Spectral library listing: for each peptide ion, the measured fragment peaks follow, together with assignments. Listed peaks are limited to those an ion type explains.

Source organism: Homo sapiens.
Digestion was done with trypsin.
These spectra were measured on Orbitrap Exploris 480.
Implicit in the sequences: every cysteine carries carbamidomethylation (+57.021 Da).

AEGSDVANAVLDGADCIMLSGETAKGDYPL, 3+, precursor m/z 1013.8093
#1 104.053[0.043] (Imm-M)
#2 133.044[0.044] (Imm-C(cam))
#3 136.076[0.188] (Imm-Y)
#4 229.156[1.000] (y2)
#5 392.221[0.071] (y3)
#6 541.228[0.045] (b6-H2O)
#7 559.239[0.057] (b6)
#8 630.275[0.046] (b7)
#9 692.368[0.066] (y6)
#10 763.414[0.038] (y7)
#11 798.330[0.036] (b9-NH3)
#12 815.357[0.094] (b9)
#13 864.458[0.049] (y8)
#14 897.404[0.046] (b10-NH3)
#15 914.427[0.130] (b10)
#16 993.494[0.043] (y9)
#17 1027.519[0.063] (b11)
#18 1050.516[0.119] (y10)
#19 1137.549[0.151] (y11)
#20 1142.548[0.053] (b12)
#21 1250.633[0.066] (y12)
#22 1324.610[0.042] (b27++)
#23 1381.686[0.052] (y13)
#24 1454.653[0.044] (b29++)
Probability correct: 99%